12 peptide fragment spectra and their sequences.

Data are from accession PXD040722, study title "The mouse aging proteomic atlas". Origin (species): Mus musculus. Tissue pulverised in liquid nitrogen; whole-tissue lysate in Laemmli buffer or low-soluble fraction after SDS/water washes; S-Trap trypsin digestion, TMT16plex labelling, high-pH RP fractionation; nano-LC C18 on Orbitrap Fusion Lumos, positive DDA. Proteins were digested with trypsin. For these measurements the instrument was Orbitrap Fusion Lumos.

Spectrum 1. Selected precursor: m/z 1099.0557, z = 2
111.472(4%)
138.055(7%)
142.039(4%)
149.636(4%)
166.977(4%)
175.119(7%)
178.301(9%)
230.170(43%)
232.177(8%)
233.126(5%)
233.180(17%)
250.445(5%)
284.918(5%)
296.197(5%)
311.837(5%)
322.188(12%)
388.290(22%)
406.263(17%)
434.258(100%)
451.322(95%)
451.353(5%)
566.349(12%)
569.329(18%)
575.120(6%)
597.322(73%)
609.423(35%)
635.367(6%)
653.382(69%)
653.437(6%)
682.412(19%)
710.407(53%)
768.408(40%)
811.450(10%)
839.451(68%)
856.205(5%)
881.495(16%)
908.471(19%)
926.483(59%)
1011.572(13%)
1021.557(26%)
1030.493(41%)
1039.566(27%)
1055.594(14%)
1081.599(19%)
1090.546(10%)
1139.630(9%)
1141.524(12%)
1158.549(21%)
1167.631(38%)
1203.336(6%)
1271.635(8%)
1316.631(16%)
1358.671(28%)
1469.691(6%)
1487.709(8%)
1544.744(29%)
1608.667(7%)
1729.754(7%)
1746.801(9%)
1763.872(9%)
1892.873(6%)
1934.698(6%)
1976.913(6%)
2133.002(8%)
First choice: [+304.2071]-EYLESLQC[+45.9877]LDSDK[+304.2071]
Confidence: 90%
Could also be: none
Annotation: 451.322: y1 | 566.349: y2 | 653.382: y3 | 768.408: y4 | 881.495: y5 | 1030.493: y6 | 1158.549: y7 | 1271.635: y8 | 1358.671: y9 | 1487.709: y10 | 1763.872: y12 | 434.258: b1 | 597.322: b2 | 710.407: b3 | 839.451: b4 | 926.483: b5 | 1039.566: b6 | 1167.631: b7 | 1316.631: b8 | 1544.744: b10 | 1746.801: b12 | 635.367: y3-H2O | 1141.524: y7-NH3 | 1469.691: y10-H2O | 908.471: b5-H2O | 1021.557: b6-H2O | 406.263: a1 | 569.329: a2 | 682.412: a3 | 811.450: a4 | 1011.572: a6 | 1139.630: a7 | 1090.546: parent-NH3++

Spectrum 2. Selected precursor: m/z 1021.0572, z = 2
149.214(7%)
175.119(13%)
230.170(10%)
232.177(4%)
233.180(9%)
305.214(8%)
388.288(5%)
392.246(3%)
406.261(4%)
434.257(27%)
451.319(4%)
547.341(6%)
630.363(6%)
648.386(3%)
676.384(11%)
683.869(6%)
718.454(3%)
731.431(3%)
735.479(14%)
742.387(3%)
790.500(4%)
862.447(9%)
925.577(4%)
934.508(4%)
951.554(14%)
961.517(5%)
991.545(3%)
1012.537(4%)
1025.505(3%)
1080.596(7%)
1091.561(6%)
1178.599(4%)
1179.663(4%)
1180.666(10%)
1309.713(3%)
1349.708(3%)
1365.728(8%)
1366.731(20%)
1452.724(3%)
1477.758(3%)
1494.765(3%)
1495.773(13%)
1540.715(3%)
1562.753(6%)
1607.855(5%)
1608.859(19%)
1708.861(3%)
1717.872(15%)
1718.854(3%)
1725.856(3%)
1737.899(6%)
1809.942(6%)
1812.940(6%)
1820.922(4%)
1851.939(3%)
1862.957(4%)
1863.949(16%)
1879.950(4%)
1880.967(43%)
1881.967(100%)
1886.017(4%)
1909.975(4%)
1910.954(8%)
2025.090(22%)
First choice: [TMTpro]-ELEGEVESEQK[TMTpro]R
Confidence: 99%
Could also be: none
Precursor mass error: +0.7 ppm
Order taken from the database: G4-E5, S8-E9, Q10-K11
Annotation: 175.119: y1 | 735.479: y3 | 951.554: y5 | 1080.596: y6 | 1179.663: y7 | 1365.728: y9 | 1494.765: y10 | 1607.855: y11 | 434.257: b1 | 547.341: b2 | 676.384: b3 | 862.447: b5 | 961.517: b6 | 718.454: y3-NH3 | 1477.758: y10-NH3 | 406.261: a1 | 648.386: a3 | 1012.537: parent-NH3++ | 305.214: whole tag

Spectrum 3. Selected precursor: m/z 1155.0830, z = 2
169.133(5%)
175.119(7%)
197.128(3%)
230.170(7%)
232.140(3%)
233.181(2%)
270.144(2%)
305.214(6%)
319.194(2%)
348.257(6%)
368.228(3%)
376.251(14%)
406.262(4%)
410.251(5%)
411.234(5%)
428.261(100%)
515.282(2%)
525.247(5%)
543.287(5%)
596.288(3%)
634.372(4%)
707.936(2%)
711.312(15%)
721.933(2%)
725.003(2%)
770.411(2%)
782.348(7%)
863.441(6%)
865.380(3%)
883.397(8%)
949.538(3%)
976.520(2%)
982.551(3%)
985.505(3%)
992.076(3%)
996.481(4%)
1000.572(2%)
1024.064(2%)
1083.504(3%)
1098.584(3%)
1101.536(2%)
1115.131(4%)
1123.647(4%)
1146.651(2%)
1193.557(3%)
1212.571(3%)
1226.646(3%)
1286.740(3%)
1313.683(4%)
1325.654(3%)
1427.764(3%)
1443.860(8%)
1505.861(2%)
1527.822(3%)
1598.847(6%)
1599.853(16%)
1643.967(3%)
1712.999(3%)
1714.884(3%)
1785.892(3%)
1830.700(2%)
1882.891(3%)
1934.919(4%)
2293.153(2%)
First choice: [+304.2071]-AC[+45.9877]ADATLSQITNNIDPVGR
Confidence: 90%
Could also be: none
Annotation: 175.119: y1 | 232.140: y2 | 428.261: y4 | 543.287: y5 | 770.411: y7 | 985.505: y9 | 1098.584: y10 | 1226.646: y11 | 1313.683: y12 | 1527.822: y14 | 1598.847: y15 | 376.251: b1 | 525.247: b2 | 596.288: b3 | 711.312: b4 | 782.348: b5 | 883.397: b6 | 996.481: b7 | 1083.504: b8 | 410.251: y4-H2O | 411.234: y4-NH3 | 865.380: b6-H2O | 1193.557: b9-H2O | 348.257: a1 | 169.133: int. PV-CO | 197.128: int. PV | 305.214: whole tag

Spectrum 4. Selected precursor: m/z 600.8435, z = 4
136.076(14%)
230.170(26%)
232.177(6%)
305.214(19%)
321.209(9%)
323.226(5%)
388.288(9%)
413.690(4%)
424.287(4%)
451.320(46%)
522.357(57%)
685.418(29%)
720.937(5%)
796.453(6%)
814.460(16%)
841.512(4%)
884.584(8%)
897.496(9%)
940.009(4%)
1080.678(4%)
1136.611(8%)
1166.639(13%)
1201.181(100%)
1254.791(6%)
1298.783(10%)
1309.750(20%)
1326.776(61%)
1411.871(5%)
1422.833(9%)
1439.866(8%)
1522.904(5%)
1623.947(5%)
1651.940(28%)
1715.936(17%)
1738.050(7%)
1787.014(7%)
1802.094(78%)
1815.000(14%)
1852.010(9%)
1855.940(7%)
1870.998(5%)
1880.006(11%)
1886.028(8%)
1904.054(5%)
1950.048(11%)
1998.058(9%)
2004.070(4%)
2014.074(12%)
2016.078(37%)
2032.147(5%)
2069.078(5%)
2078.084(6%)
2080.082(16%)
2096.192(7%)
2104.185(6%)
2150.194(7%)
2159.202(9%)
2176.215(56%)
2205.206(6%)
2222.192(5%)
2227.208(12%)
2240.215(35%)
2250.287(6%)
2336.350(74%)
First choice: [TMTpro]-FK[TMTpro]GRNDLM[Oxidation]EYAK[TMTpro]
Confidence: 99%
Could also be: none
Precursor mass error: -0.2 ppm
Order taken from the database: F1-K2, G3-D6
Annotation: 451.320: y1 | 522.357: y2 | 685.418: y3 | 814.460: y4 | 884.584: b2 | 1326.776: b6 | 1439.866: b7 | 1715.936: b9 | 940.009: b10++ | 1950.048: b11 | 796.453: y4-H2O | 897.496: y5-CH4SO | 1080.678: b4-NH3 | 1309.750: b6-NH3 | 1422.833: b7-NH3 | 1522.904: b8-CH4SO | 1651.940: b9-CH4SO | 1815.000: b10-CH4SO | 1886.028: b11-CH4SO | 424.287: a1 | 1298.783: a6 | 1411.871: a7 | 136.076: Y immonium | 305.214: whole tag

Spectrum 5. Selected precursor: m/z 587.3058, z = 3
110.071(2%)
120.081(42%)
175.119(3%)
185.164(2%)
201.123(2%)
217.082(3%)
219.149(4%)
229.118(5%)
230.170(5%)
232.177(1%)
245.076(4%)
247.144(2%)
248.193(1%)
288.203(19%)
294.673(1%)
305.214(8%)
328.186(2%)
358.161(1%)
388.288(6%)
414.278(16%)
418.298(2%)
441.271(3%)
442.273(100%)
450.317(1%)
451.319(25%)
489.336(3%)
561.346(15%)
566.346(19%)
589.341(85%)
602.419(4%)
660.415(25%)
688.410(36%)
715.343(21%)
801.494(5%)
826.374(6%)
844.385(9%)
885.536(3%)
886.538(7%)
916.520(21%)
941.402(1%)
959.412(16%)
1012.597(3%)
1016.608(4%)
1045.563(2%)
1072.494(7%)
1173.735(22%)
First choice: [+304.2071]-HFVLDEC[+45.9877]DK[+304.2071]
Confidence: 90%
Could also be: none
Annotation: 451.319: y1 | 566.346: y2 | 715.343: y3 | 844.385: y4 | 959.412: y5 | 1072.494: y6 | 442.273: b1 | 589.341: b2 | 688.410: b3 | 801.494: b4 | 916.520: b5 | 1045.563: b6 | 826.374: y4-H2O | 941.402: y5-H2O | 414.278: a1 | 561.346: a2 | 660.415: a3 | 201.123: int. LD-CO | 217.082: int. DE-CO | 219.149: int. FV-CO | 229.118: int. LD | 245.076: int. DE | 247.144: int. FV | 328.186: int. VLD | 358.161: int. LDE | 110.071: H immonium | 120.081: F immonium | 305.214: whole tag

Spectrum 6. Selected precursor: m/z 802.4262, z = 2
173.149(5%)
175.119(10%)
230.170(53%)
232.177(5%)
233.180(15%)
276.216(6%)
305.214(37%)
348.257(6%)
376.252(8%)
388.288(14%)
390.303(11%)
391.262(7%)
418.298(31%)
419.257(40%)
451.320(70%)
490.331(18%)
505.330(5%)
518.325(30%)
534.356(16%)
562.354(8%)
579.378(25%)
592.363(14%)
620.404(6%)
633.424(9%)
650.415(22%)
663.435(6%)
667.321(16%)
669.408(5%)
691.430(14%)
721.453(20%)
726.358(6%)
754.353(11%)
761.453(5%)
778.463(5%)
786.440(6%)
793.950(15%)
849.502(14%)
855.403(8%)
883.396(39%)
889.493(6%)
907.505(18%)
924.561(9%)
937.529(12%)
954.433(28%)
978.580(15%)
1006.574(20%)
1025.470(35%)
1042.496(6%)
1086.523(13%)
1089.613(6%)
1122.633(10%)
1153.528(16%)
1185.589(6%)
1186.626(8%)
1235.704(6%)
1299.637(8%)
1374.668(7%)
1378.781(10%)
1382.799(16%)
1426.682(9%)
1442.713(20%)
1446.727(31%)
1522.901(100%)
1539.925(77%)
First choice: [+304.2071]-NVC[+45.9877]SEAAQK[+304.2071]
Confidence: 90%
Could also be: none
Annotation: 451.320: y1 | 579.378: y2 | 650.415: y3 | 721.453: y4 | 937.529: y6 | 1086.523: y7 | 1185.589: y8 | 419.257: b1 | 518.325: b2 | 667.321: b3 | 754.353: b4 | 883.396: b5 | 954.433: b6 | 1025.470: b7 | 1153.528: b8 | 562.354: y2-NH3 | 391.262: a1 | 490.331: a2 | 726.358: a4 | 855.403: a5 | 305.214: whole tag

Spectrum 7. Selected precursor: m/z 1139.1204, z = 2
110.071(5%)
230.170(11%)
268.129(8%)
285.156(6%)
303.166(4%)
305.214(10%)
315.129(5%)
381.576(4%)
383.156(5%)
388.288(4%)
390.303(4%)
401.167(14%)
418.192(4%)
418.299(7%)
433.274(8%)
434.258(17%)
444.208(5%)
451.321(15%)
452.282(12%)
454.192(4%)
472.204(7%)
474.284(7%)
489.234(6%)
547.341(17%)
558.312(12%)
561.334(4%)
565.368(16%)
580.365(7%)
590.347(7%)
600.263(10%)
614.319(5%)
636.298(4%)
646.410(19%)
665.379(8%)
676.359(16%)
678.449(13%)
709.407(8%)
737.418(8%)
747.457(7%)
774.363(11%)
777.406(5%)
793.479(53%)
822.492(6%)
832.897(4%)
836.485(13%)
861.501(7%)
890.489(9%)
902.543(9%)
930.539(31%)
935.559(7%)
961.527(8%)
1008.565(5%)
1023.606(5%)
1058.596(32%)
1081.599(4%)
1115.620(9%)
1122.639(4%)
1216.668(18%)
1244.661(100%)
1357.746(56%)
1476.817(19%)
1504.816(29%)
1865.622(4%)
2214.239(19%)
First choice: [TMTpro]-QGADTLAFM[Oxidation]SLLEEK[TMTpro]
Confidence: 90%
Could also be: none
Precursor mass error: +1.9 ppm
Order taken from the database: G2-A3, F8-L11
Annotation: 451.321: y1 | 580.365: y2 | 709.407: y3 | 822.492: y4 | 433.274: b1 | 561.334: b3 | 676.359: b4 | 777.406: b5 | 890.489: b6 | 961.527: b7 | 305.214: whole tag

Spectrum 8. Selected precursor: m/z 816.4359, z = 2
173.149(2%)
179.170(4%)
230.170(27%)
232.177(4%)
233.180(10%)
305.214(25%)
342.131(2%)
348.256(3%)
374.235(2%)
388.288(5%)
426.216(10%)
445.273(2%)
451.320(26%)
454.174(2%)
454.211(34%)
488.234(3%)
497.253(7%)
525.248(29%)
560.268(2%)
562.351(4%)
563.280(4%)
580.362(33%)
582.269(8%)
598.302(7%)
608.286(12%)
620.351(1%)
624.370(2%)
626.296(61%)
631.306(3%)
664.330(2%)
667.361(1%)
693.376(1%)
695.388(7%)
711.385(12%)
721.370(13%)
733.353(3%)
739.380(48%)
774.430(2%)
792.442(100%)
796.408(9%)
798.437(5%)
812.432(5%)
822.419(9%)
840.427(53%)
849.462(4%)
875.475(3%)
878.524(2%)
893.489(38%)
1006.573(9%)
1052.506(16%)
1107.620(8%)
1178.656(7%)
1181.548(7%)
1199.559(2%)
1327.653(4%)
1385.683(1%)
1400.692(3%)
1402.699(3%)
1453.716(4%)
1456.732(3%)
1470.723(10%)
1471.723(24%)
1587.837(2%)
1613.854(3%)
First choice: [+304.2071]-C[+45.9877]ATITPDEK[+304.2071]
Confidence: 90%
Could also be: none
Annotation: 451.320: y1 | 580.362: y2 | 695.388: y3 | 792.442: y4 | 893.489: y5 | 1006.573: y6 | 1107.620: y7 | 1178.656: y8 | 454.211: b1 | 525.248: b2 | 626.296: b3 | 739.380: b4 | 840.427: b5 | 1052.506: b7 | 1181.548: b8 | 562.351: y2-H2O | 774.430: y4-H2O | 875.475: y5-H2O | 608.286: b3-H2O | 721.370: b4-H2O | 822.419: b5-H2O | 426.216: a1 | 497.253: a2 | 598.302: a3 | 711.385: a4 | 812.432: a5 | 342.131: int. PDE | 305.214: whole tag

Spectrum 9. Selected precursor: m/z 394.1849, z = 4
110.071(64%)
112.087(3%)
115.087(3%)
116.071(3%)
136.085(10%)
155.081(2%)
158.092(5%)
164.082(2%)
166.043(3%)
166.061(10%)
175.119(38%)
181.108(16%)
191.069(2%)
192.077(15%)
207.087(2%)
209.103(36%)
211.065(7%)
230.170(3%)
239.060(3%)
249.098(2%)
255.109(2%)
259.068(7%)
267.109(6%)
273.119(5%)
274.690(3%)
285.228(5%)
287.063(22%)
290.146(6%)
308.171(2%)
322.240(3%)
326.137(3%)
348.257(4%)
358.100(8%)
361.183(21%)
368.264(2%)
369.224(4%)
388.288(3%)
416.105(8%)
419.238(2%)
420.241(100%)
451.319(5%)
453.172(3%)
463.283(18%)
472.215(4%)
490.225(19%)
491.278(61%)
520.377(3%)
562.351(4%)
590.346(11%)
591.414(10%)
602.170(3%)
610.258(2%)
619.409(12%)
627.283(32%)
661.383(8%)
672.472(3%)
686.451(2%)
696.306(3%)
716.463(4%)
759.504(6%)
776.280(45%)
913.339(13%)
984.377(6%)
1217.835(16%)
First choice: [+304.2071]-DAVAHC[+45.9877]HEADR
Confidence: 90%
Could also be: none
Annotation: 175.119: y1 | 290.146: y2 | 361.183: y3 | 490.225: y4 | 627.283: y5 | 776.280: y6 | 913.339: y7 | 984.377: y8 | 420.241: b1 | 491.278: b2 | 590.346: b3 | 661.383: b4 | 158.092: y1-NH3 | 273.119: y2-NH3 | 472.215: y4-H2O | 610.258: y5-NH3 | 463.283: a2 | 562.351: a3 | 181.108: int. AH-CO | 209.103: int. AH | 249.098: int. HE-H2O | 259.068: int. HC[+45.9877]-CO | 267.109: int. HE | 287.063: int. HC[+45.9877] | 308.171: int. VAH | 358.100: int. AHC[+45.9877] | 416.105: int. C[+45.9877]HE | 453.172: int. HEAD | 110.071: H immonium | 112.087: R-NH3 immonium

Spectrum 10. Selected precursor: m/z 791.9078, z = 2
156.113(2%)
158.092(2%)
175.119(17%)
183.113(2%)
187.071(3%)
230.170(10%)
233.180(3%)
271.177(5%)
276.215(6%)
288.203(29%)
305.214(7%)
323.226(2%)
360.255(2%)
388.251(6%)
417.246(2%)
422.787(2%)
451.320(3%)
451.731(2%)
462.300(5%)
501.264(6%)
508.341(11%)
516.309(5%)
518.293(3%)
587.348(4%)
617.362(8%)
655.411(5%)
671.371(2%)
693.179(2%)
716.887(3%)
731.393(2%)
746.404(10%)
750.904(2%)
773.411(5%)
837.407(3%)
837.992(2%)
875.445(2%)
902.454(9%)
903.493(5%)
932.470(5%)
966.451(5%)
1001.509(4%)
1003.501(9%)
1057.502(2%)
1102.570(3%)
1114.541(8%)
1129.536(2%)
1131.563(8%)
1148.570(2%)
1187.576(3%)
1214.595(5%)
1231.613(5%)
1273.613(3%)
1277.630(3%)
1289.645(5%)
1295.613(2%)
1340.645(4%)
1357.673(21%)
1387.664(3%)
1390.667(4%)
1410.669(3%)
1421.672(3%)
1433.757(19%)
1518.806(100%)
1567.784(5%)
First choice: [TMTpro]-M[Oxidation]QAGEEVTELR
Confidence: 99%
Could also be: none
Precursor mass error: +1.1 ppm
Order taken from the database: none
Annotation: 175.119: y1 | 288.203: y2 | 417.246: y3 | 518.293: y4 | 617.362: y5 | 746.404: y6 | 875.445: y7 | 932.470: y8 | 1003.501: y9 | 1131.563: y10 | 837.407: b5 | 966.451: b6 | 1295.613: b9 | 158.092: y1-NH3 | 271.177: y2-NH3 | 501.264: y4-NH3 | 1114.541: y10-NH3 | 516.309: b2-CH4SO | 587.348: b3-CH4SO | 773.411: b5-CH4SO | 902.454: b6-CH4SO | 1102.570: b8-CH4SO | 1231.613: b9-CH4SO | 305.214: whole tag

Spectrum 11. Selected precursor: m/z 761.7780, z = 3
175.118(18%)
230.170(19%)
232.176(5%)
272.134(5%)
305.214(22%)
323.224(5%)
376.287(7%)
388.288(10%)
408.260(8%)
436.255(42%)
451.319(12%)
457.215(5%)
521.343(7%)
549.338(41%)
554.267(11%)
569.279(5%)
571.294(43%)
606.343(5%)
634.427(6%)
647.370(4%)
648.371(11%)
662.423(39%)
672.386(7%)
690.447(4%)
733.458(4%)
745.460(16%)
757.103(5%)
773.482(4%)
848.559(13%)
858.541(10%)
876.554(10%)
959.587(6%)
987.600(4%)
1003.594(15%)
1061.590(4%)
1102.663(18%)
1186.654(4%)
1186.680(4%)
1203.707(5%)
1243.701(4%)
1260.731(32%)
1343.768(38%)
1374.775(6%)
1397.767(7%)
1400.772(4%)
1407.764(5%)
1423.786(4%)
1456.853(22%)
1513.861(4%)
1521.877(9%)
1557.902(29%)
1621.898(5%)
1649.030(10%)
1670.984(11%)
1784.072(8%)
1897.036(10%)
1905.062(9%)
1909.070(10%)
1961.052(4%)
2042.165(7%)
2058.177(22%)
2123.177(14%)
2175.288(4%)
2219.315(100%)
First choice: [TMTpro]-MLITIM[Oxidation]GTVK[TMTpro]PNANR
Confidence: 99%
Could also be: none
Precursor mass error: +1.0 ppm
Order taken from the database: T4-I5, P11-N14
Annotation: 175.118: y1 | 571.294: y5 | 1003.594: y6 | 1102.663: y7 | 1203.707: y8 | 1260.731: y9 | 1407.764: y10 | 1621.898: y12 | 436.255: b1 | 549.338: b2 | 662.423: b3 | 876.554: b5 | 272.134: y2-NH3 | 457.215: y4-NH3 | 554.267: y5-NH3 | 1186.680: y8-NH3 | 1243.701: y9-NH3 | 1343.768: y10-CH4SO | 1456.853: y11-CH4SO | 1557.902: y12-CH4SO | 1670.984: y13-CH4SO | 1784.072: y14-CH4SO | 745.460: b4-H2O | 858.541: b5-H2O | 959.587: b6-CH4SO | 1649.030: b10-CH4SO | 408.260: a1 | 521.343: a2 | 634.427: a3 | 848.559: a5 | 690.447: int. GTVK[TMTpro] | 305.214: whole tag

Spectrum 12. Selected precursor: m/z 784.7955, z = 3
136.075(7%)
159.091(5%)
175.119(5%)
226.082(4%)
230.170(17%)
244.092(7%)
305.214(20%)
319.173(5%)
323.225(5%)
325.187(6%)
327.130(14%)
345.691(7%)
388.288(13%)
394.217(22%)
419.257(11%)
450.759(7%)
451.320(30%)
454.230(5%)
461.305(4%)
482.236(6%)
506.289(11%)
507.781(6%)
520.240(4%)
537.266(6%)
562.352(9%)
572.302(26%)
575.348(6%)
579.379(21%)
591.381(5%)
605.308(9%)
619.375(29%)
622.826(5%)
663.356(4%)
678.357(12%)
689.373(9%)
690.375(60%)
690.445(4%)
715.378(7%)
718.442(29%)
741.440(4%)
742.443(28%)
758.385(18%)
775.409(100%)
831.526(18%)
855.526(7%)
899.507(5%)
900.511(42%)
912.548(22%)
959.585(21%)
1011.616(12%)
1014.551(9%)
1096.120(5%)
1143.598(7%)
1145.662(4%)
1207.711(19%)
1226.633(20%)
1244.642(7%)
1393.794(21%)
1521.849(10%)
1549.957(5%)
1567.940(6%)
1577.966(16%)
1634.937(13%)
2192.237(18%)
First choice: [TMTpro]-NSLVLQWK[TMTpro]PPVYSGR
Confidence: 99%
Could also be: none
Precursor mass error: +1.5 ppm
Order taken from the database: P10-V11, S13-G14
Annotation: 175.119: y1 | 319.173: y3 | 482.236: y4 | 678.357: y6 | 775.409: y7 | 1207.711: y8 | 1393.794: y9 | 1521.849: y10 | 1634.937: y11 | 419.257: b1 | 506.289: b2 | 619.375: b3 | 718.442: b4 | 831.526: b5 | 959.585: b6 | 1145.662: b7 | 1577.966: b8 | 758.385: y7-NH3 | 591.381: a3 | 690.445: a4 | 136.075: Y immonium | 159.091: W immonium | 305.214: whole tag